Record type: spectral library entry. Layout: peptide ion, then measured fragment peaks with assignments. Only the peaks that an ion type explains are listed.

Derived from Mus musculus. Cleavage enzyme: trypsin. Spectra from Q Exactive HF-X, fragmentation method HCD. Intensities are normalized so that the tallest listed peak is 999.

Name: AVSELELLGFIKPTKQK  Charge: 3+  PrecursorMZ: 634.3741
143.12	999	a(2)
147.11	308	y(1)
171.11	438	b(2)
217.08	295	internal-SE
240.13	359	b(3)-H2O
243.13	311	internal-EL
258.15	270	b(3)
330.17	168	internal-SEL
356.22	134	internal-LEL
459.21	187	internal-SELE
580.36	113	y(10)^2
601.37	367	y(5)
729.46	123	y(6)
757.97	116	y(13)^2
758.48	151	y(13)^2 M+1
866.01	291	y(15)^2
1046.64	398	y(9)
1159.71	176	y(10)
Est. probability: 0.99